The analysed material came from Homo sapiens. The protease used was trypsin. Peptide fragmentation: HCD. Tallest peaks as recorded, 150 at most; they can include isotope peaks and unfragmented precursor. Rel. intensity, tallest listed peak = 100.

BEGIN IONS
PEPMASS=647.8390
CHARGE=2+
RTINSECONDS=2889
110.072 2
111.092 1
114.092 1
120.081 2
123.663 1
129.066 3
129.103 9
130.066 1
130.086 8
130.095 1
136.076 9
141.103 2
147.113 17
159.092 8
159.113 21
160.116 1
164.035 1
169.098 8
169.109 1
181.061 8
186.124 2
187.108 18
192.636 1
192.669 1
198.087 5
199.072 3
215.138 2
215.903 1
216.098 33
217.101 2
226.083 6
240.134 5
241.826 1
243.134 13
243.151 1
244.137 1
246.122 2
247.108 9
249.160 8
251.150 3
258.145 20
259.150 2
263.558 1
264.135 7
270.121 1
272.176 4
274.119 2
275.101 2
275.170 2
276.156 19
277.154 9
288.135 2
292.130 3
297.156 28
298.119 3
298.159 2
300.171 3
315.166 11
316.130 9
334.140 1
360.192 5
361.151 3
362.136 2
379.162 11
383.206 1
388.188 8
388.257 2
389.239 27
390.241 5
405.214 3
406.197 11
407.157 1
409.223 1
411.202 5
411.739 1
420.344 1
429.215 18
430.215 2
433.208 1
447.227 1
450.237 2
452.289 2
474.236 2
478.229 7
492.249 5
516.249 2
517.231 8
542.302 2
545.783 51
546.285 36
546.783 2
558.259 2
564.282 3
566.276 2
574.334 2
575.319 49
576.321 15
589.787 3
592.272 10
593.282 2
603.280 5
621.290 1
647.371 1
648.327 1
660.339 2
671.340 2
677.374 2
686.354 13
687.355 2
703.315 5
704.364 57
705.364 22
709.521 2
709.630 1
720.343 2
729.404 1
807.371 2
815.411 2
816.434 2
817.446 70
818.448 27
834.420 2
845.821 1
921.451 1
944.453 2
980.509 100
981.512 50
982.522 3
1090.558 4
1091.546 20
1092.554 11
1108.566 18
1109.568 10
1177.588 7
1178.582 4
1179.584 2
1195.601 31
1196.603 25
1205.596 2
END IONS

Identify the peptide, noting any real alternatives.
1. VSQYIEWLQ(+0.98)K (prob. 0.99)

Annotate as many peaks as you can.
147.113 y1; 276.156 y2; 389.239 y3; 575.319 y4; 704.364 y5; 817.446 y6; 409.223 y6^2; 980.509 y7; 1108.566 y8; 1195.601 y9; 187.108 b2; 315.166 b3; 478.229 b4; 129.103 y1-H2O; 130.086 y1-NH3; 258.145 y2-H2O; 686.354 y5-H2O; 1090.558 y8-H2O; 1091.546 y8-NH3; 545.783 y8-H2O^2; 1177.588 y9-H2O; 589.787 y9-NH3^2; 169.098 b2-H2O; 297.156 b3-H2O; 159.113 a2; 450.237 a4; 198.087 int. SQ-H2O; 215.138 int. IE-CO; 216.098 int. SQ; 243.134 int. IE; 249.160 int. YI-CO; 264.135 int. QY-CO; 272.176 int. WL-CO; 277.154 int. YI; 288.135 int. EW-CO; 292.130 int. QY; 298.119 int. EW-H2O; 300.171 int. WL; 316.130 int. EW; 361.151 int. SQY-H2O; 379.162 int. SQY; 388.188 int. YIE-H2O; 405.214 int. QYI; 406.197 int. YIE; 411.202 int. IEW-H2O; 429.215 int. IEW; 492.249 int. SQYI; 542.302 int. IEWL; 558.259 int. EWLQ(+0.98); 136.076 imm. Y; 159.092 imm. W; 160.116 a2 M+1; 217.101 int. SQ M+1; 244.137 int. IE M+1; 259.150 y2-H2O M+1; 298.159 b3-H2O M+1; 390.241 y3 M+1; 430.215 int. IEW M+1; 546.285 y8-H2O^2 M+1; 546.783 y8-H2O^2 M+2; 576.321 y4 M+1; 687.355 y5-H2O M+1; 705.364 y5 M+1; 818.448 y6 M+1; 981.512 y7 M+1; 982.522 y7 M+2; 1092.554 y8-NH3 M+1; 1109.568 y8 M+1; 1178.582 y9-H2O M+1; 1179.584 y9-H2O M+2; 1196.603 y9 M+1

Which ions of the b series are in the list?
b2, b3 and b4.

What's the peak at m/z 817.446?
The peak at m/z 817.446 is assigned to y6, which represents the last 6 residues (IEWLQK), charge 1+.

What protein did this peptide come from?
Coagulation factor VII (F7, P08709), residues 440 to 449.